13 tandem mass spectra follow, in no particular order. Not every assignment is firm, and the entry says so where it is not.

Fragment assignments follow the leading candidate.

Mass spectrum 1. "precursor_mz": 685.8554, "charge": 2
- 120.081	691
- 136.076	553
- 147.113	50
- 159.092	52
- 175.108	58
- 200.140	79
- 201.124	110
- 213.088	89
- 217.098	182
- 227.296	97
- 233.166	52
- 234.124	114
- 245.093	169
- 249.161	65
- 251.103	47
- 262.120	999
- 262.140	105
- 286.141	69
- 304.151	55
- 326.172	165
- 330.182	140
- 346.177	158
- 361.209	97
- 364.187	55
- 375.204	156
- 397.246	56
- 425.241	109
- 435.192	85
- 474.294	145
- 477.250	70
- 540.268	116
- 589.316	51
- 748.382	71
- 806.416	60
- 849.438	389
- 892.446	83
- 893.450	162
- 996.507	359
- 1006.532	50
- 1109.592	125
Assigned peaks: 147.113 (y1 +K), 262.140 (y2 +D), 361.209 (y3 +V), 474.294 (y4 +L), 589.316 (y5 +D), 849.438 (y7 +YP), 996.507 (y8 +F), 1109.592 (y9 +I), 262.120 (b2 +FN), 375.204 (b3 +I), 245.093 (b2-NH3), 234.124 (a2), 213.088 (internal-PD), 326.172 (internal-PDL), 425.241 (internal-PDLV), 540.268 (internal-PDLVD), 120.081 (Imm-F), 136.076 (Imm-Y)
Interpretation: FNIFYPDLVDK - firm
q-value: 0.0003

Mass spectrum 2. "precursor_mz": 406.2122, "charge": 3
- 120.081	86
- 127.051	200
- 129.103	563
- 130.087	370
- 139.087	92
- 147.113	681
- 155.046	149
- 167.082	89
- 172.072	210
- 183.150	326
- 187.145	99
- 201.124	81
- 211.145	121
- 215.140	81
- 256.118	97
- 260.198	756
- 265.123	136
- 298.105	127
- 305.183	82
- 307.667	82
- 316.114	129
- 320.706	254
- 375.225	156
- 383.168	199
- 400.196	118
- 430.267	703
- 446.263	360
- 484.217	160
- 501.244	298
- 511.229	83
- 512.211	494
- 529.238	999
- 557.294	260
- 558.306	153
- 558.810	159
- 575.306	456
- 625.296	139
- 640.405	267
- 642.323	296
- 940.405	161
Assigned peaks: 147.113 (y1 +K), 260.198 (y2 +L), 375.225 (y3 +D), 446.263 (y4 +A), 575.306 (y5 +E), 400.196 (b3 +QRD), 529.238 (b4 +E), 265.123 (b4(2+)), 642.323 (b5 +L), 129.103 (y1-H2O), 130.087 (y1-NH3), 557.294 (y5-H2O), 383.168 (b3-NH3), 511.229 (b4-H2O), 512.211 (b4-NH3), 256.118 (b4-H2O(2+)), 625.296 (b5-NH3), 940.405 (b8-NH3), 501.244 (a4), 298.105 (internal-EAD-H2O), 316.114 (internal-EAD)
Interpretation: QRDELEADLK - firm
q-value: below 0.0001

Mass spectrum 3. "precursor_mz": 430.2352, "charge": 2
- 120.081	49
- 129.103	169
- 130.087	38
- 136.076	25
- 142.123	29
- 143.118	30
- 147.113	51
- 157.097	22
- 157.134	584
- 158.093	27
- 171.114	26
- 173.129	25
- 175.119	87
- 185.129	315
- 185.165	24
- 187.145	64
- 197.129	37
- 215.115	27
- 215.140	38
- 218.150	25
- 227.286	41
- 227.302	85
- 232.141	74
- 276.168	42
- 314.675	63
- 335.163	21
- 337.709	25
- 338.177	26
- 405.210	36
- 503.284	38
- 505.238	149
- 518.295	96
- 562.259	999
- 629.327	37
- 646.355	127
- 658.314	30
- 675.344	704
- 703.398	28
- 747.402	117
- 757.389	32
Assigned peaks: 175.119 (y1 +R), 232.141 (y2 +G), 505.238 (y5 +GSE), 562.259 (y6 +G), 675.344 (y7 +I), 338.177 (y7(2+)), 185.129 (b2 +AI), 158.093 (y1-NH3), 215.115 (y2-NH3), 658.314 (y7-NH3), 157.134 (a2), 143.118 (internal-IG-CO), 171.114 (internal-IG)
Interpretation: AIIGGSEGR - firm
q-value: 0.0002

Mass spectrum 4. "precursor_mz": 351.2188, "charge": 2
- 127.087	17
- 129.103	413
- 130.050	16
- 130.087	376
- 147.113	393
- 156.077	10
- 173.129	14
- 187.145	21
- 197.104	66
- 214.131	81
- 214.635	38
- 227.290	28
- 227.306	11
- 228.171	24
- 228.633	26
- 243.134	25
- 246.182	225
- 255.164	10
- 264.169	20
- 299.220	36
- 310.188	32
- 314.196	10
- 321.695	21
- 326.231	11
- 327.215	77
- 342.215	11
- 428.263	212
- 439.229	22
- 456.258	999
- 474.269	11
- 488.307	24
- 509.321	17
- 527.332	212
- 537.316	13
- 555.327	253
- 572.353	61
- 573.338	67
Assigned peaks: 147.113 (y1 +K), 246.182 (y2 +V), 573.338 (y6), 456.258 (b5), 228.633 (b5(2+)), 555.327 (b6 +V), 129.103 (y1-H2O), 130.087 (y1-NH3), 228.171 (y2-H2O), 439.229 (b5-NH3), 537.316 (b6-H2O), 428.263 (a5), 527.332 (a6), 342.215 (precursor-H2O(2+))
Interpretation: KAANAVK - fair

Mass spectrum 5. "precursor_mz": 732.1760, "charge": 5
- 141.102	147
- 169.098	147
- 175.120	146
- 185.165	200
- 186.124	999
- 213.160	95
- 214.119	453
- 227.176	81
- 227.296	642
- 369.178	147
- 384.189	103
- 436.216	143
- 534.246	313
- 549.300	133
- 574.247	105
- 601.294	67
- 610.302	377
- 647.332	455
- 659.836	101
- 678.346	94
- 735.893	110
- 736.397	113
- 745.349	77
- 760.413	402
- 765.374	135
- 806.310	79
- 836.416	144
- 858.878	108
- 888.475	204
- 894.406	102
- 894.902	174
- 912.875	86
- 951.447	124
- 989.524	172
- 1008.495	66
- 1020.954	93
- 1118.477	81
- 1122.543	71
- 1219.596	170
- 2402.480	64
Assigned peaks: 175.120 (y1 +R), 436.216 (y4 +SSS), 549.300 (y5 +I), 678.346 (y6 +E), 765.374 (y7 +S), 836.416 (y8 +A), 1122.543 (y11 +ASQ), 1219.596 (y12 +P), 610.302 (y12(2+)), 659.836 (y13(2+) +V), 213.160 (b2 +IV), 858.878 (b15(2+)), 894.406 (b16(2+) +A), 601.294 (y12-H2O(2+)), 185.165 (a2), 384.189 (internal-PASQ), 894.902 (b16(2+) iso1)
Interpretation: IVDESMIAEYAQHNDAILLVIVPASQASEISSSR - good
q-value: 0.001

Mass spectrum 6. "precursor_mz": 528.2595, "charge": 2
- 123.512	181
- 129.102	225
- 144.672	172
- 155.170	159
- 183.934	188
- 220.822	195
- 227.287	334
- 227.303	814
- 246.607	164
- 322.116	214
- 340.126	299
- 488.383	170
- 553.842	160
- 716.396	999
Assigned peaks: 716.396 (y7), 340.126 (b3 +DSH), 129.102 (y1-H2O), 322.116 (b3-H2O)
Interpretation: DSHPVTNASK - tentative

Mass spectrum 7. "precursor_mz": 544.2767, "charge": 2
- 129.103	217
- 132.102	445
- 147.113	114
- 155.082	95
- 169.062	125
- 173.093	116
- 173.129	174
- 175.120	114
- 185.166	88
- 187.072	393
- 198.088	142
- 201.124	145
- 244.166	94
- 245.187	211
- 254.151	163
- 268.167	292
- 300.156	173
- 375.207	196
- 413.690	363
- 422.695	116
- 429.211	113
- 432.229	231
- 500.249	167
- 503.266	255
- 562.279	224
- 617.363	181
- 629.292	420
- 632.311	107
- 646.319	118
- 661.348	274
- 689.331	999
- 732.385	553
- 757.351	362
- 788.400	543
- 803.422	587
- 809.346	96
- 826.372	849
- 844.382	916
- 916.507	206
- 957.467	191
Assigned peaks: 147.113 (y1 +K), 375.207 (y3 +PM), 432.229 (y4 +G), 503.266 (y5 +A), 632.311 (y6 +E), 689.331 (y7 +G), 788.400 (y8 +V), 187.072 (b2 +EG), 300.156 (b3 +I), 129.103 (y1-H2O), 169.062 (b2-H2O)
Interpretation: EGIVGEAGPMK - firm
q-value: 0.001

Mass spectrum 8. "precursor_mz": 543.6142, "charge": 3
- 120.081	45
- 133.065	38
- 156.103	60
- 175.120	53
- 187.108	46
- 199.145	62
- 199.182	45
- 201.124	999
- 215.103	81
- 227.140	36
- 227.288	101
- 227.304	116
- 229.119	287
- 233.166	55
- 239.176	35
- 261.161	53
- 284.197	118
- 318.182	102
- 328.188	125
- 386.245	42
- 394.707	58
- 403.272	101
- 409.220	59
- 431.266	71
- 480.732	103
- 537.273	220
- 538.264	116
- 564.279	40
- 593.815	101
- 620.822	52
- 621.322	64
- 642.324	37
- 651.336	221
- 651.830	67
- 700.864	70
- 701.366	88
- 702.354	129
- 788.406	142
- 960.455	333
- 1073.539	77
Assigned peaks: 175.120 (y1 +R), 409.220 (y3 +SF), 538.264 (y4 +E), 788.406 (y6 +HL), 394.707 (y6(2+)), 960.455 (y8 +GD), 480.732 (y8(2+)), 1073.539 (y9 +I), 537.273 (y9(2+)), 593.815 (y10(2+) +L), 700.864 (y12(2+) +VD), 229.119 (b2 +DI), 328.188 (b3 +V), 642.324 (y11-H2O(2+)), 201.124 (a2), 187.108 (internal-VD-CO), 215.103 (internal-VD), 284.197 (internal-LIG), 120.081 (Imm-F), 701.366 (y12(2+) iso1)
Interpretation: DIVDLIGDHLESFR - firm
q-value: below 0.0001

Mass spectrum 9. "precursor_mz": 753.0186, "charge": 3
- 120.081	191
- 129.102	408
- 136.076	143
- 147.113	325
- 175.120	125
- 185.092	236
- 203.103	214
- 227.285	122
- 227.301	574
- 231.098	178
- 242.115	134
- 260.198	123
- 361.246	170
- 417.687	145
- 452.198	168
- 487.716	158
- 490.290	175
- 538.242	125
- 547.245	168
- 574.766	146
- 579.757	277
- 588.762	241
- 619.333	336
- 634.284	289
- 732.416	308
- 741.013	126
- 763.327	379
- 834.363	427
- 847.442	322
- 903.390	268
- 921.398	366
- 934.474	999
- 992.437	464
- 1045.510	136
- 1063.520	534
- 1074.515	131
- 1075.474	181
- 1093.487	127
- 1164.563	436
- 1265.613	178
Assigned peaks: 147.113 (y1 +K), 260.198 (y2 +L), 361.246 (y3 +T), 490.290 (y4 +E), 619.333 (y5 +E), 732.416 (y6 +I), 847.442 (y7 +D), 934.474 (y8 +S), 1063.520 (y9 +E), 1164.563 (y10 +T), 1265.613 (y11 +T), 634.284 (b6), 763.327 (b7 +E), 834.363 (b8 +A), 417.687 (b8(2+)), 921.398 (b9 +S), 992.437 (b10 +A), 1093.487 (b11 +T), 547.245 (b11(2+)), 129.102 (y1-H2O), 1045.510 (y9-H2O), 903.390 (b9-H2O), 452.198 (b9-H2O(2+)), 487.716 (b10-H2O(2+)), 1075.474 (b11-H2O), 538.242 (b11-H2O(2+)), 588.762 (b12-H2O(2+)), 185.092 (internal-TT-H2O), 203.103 (internal-TT), 231.098 (internal-TE), 120.081 (Imm-F)
Interpretation: KGDFADEASATTESDIEETLK - firm
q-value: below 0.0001

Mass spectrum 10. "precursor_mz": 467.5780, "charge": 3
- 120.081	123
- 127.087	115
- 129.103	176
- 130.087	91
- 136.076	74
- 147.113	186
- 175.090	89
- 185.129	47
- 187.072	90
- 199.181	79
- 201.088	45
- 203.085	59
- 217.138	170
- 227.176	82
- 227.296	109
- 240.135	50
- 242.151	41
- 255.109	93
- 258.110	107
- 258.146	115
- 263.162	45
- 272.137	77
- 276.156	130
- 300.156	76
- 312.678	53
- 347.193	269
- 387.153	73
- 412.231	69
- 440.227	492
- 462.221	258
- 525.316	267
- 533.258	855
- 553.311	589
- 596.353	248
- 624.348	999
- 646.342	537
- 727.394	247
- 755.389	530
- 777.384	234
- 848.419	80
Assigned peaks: 147.113 (y1 +K), 276.156 (y2 +E), 347.193 (y3 +A), 462.221 (y4 +D), 533.258 (y5 +A), 646.342 (y6 +I), 777.384 (y7 +M), 848.419 (y8 +A), 272.137 (b2 +DR), 440.227 (b4 +PA), 553.311 (b5 +I), 624.348 (b6 +A), 312.678 (b6(2+)), 755.389 (b7 +M), 129.103 (y1-H2O), 130.087 (y1-NH3), 258.146 (y2-H2O), 255.109 (b2-NH3), 412.231 (a4), 525.316 (a5), 596.353 (a6), 727.394 (a7), 175.090 (internal-AM-CO), 185.129 (internal-AI), 187.072 (internal-AD), 201.088 (internal-AE), 203.085 (internal-AM), 258.110 (internal-ADA), 300.156 (internal-IAD), 387.153 (internal-ADAE)
Interpretation: DRPAIAMIADAEK - firm
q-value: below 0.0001

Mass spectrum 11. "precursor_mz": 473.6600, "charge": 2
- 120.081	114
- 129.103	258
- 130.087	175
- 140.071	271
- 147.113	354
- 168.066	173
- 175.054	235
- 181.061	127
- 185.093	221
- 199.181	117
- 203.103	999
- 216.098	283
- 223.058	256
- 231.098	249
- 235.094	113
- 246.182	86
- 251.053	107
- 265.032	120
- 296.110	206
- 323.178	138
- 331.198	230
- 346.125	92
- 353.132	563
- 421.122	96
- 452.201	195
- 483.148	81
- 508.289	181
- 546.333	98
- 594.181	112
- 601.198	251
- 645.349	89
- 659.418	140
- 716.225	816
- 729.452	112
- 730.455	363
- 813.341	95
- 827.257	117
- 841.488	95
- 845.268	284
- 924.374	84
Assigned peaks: 147.113 (y1 +K), 296.110 (y2 +C(+45.99)), 353.132 (y3 +G), 452.201 (y4 +V), 601.198 (y5 +C(+45.99)), 716.225 (y6 +D), 845.268 (y7 +E), 231.098 (b2 +TE), 346.125 (b3 +D), 129.103 (y1-H2O), 130.087 (y1-NH3), 827.257 (y7-H2O), 203.103 (a2), 265.032 (internal-DC(+45.99)), 421.122 (internal-DC(+45.99)VG)
Interpretation: TEDC(+45.99)VGC(+45.99)K - firm
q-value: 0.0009; Taxon: Arabidopsis thaliana

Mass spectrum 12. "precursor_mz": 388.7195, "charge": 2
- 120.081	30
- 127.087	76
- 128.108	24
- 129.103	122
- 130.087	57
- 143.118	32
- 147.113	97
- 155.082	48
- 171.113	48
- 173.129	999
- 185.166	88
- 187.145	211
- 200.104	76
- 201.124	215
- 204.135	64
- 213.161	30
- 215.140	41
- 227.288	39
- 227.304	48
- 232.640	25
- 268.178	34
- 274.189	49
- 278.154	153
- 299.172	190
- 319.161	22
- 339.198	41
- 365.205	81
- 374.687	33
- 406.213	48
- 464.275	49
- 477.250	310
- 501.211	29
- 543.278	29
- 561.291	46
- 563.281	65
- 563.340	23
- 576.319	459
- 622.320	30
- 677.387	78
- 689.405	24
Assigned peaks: 147.113 (y1 +K), 278.154 (y2 +M), 406.213 (y3 +Q), 477.250 (y4 +A), 576.319 (y5 +V), 689.405 (y6 +L), 201.124 (b2 +SL), 129.103 (y1-H2O), 130.087 (y1-NH3), 173.129 (a2), 143.118 (internal-VA-CO), 171.113 (internal-VA), 185.166 (internal-LV-CO), 200.104 (internal-AQ), 213.161 (internal-LV), 299.172 (internal-VAQ)
Interpretation: SLVAQMK - firm
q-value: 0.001

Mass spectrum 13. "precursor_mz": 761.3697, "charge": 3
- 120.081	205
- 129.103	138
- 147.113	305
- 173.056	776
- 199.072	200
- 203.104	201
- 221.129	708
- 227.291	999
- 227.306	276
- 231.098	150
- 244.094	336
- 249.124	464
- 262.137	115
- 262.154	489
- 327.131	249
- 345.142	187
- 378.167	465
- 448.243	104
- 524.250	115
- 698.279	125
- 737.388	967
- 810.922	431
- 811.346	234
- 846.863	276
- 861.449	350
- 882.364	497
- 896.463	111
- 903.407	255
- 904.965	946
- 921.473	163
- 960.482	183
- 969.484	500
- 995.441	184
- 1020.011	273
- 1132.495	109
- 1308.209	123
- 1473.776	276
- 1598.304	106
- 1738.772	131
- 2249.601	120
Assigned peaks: 147.113 (y1 +K), 262.137 (y2 +D), 448.243 (y4 +SV), 921.473 (y8), 1473.776 (y13), 737.388 (y13(2+)), 810.922 (y14(2+) +F), 861.449 (y15(2+) +T), 904.965 (y16(2+) +S), 969.484 (y17(2+) +E), 1020.011 (y18(2+) +T), 173.056 (b2 +DG), 244.094 (b3 +A), 345.142 (b4 +T), 129.103 (y1-H2O), 896.463 (y16-NH3(2+)), 960.482 (y17-H2O(2+)), 327.131 (b4-H2O), 203.104 (internal-TE-CO), 221.129 (internal-TF-CO), 231.098 (internal-TE), 249.124 (internal-TF), 120.081 (Imm-F)
Interpretation: DGATESTFPAIRDPTQFSVDK - firm
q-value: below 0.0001

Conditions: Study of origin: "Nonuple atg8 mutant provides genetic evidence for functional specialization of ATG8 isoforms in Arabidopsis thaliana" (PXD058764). Taxon: Arabidopsis thaliana. Protein cleavage by trypsin. Acquired on Orbitrap Exploris 480 with HCD.